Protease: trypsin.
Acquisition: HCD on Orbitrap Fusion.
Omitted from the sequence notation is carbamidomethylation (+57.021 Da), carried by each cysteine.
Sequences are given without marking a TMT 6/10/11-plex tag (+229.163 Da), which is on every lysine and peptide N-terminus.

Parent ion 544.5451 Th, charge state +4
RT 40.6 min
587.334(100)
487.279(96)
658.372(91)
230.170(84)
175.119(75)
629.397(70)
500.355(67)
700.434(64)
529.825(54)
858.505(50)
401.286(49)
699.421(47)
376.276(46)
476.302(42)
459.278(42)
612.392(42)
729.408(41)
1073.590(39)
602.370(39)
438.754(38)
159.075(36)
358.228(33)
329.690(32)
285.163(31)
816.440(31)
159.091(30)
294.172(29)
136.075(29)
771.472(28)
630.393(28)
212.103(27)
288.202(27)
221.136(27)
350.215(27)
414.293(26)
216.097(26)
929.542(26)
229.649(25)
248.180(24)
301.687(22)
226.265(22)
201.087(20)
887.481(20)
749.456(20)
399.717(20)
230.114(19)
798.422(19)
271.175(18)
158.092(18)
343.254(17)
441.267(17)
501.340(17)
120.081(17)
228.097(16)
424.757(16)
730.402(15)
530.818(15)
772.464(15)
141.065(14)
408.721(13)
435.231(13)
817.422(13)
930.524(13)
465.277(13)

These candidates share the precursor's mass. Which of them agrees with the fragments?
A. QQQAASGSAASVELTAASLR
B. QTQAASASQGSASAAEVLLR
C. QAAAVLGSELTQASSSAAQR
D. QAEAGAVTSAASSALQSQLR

The answer is B.

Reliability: 0.99
What each peak is: 141.065 -> int(AS-H2O), 158.092 -> y1-NH3+, 159.075 -> int(AS), 175.119 -> y1+, 201.087 -> int(AE), 212.103 -> int(TQ-H2O), 216.097 -> int(SQ), 230.114 -> int(TQ), 230.170 -> tag ion, 271.175 -> y2-NH3+, 288.202 -> y2+, 358.228 -> b1+, 401.286 -> y3+, 441.267 -> b2-H2O+, 459.278 -> b2+, 465.277 -> y9++, 500.355 -> y4+, 587.334 -> b3+, 629.397 -> y5+, 658.372 -> b4+, 700.434 -> y6+, 729.408 -> b5+, 771.472 -> y7+, 798.422 -> b6-H2O+, 816.440 -> b6+, 858.505 -> y8+, 887.481 -> b7+, 929.542 -> y9+, 1073.590 -> y11+